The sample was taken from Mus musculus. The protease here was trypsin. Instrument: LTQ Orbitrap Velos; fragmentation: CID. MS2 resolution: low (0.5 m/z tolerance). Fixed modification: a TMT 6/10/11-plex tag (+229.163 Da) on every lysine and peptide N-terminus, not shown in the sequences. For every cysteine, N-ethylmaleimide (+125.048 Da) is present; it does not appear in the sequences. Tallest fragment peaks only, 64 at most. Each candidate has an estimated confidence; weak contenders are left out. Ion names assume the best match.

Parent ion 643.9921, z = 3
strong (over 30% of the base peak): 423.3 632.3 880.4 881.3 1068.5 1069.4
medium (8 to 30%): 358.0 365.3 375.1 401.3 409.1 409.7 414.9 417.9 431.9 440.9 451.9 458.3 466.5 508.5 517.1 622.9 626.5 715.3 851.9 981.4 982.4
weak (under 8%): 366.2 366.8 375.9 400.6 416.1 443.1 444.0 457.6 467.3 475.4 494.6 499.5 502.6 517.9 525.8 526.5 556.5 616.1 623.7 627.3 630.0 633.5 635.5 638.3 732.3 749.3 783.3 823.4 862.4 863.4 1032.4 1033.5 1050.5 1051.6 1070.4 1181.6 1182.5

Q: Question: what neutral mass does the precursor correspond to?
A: Neutral mass: 1928.954 Da; formula: (m/z − 1.00728) × 3.

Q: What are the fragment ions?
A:
ion	m/z
y6	783.3
y7 +P	880.4
y7++	440.9
y8 +T	981.4
y9 +S	1068.5
y10 +I	1181.6
b2 +NN	458.3
b5 +GYA	749.3
b5++	375.1
b6 +I	862.4
b8 +ST	1050.5
b7-H2O++	466.5
y7-H2O++ or b6++	431.9
y7 13C	881.3
y8 13C	982.4
y9 13C	1069.4

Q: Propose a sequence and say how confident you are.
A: NNGYAISTPTSEQYR
Conf.: 99%

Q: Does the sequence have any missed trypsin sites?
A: None present.